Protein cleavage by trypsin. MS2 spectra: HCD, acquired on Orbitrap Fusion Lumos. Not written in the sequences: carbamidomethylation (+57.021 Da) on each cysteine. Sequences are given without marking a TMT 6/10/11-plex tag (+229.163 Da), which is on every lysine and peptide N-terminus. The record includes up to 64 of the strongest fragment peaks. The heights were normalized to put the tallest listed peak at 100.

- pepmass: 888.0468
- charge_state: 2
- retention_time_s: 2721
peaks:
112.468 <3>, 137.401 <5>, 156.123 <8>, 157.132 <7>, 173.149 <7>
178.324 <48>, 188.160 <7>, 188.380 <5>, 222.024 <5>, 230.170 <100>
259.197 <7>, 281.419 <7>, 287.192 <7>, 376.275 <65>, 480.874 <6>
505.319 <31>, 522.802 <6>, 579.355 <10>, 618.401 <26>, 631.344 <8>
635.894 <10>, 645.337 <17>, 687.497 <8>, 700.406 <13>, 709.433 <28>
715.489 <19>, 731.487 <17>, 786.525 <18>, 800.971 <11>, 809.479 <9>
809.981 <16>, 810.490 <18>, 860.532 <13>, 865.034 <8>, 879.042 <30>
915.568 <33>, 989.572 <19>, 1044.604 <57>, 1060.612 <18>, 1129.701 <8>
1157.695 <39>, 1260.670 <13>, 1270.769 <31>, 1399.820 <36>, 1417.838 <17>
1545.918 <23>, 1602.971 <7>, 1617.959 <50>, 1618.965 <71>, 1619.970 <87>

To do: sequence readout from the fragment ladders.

Precursor m/z 888.0468 at 2+ works out to 1774.079 Da neutral mass.

y ladder as read from the C-terminus, with water plus a proton (19.018) as the base:
y1 376.275: +357.257 = K(+229.16)
y2 505.319: +129.044 = E
y3 618.401: +113.082 = L/I
y4 731.487: +113.086 = L/I
y5 860.532: +129.045 = E
y6 989.572: +129.040 = E
y7 1060.612: +71.040 = A
Remainder from the last y ion to MH+: 714.47 = a mass that would fit K(+229.16) + Q, after taking off the terminal +229.16

b ladder, read from the N-terminal end, beginning with a proton (1.007):
b1 287.192: +286.185 = G with the terminal +229.16
b3 715.489: +428.297 = a mass that would fit A + K(+229.16)
b4 786.525: +71.036 = A
b5 915.568: +129.043 = E
b6 1044.604: +129.036 = E
b7 1157.695: +113.091 = L/I
b8 1270.769: +113.074 = L/I
b9 1399.820: +129.051 = E
MH+ minus water minus the last b ion: 357.26 = K(+229.16)

Combined: G<gap 428.297>AEELLEK. These steps give only the mass of each gap. I and L are not distinguished.

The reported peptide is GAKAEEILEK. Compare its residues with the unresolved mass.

428.297: AK[+229.1629], 428.295 by calculation
Calculated mass 1774.081 Da; observed 1774.079 Da.

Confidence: 99%
Assignments: y1 376.275, y2 505.319, y3 618.401, y4 731.487, y5 860.532, y6 989.572, y7 1060.612, y8^2+ 709.433, b1 287.192, b3 715.489, b4 786.525, b5 915.568, b6 1044.604, b6^2+ 522.802, b7 1157.695, b7^2+ 579.355, b8 1270.769, b8^2+ 635.894, b9 1399.820, b9^2+ 700.406, a1 259.197, a3 687.497, a7 1129.701, parent-H2O^2+ 879.042, cleaved tag 230.170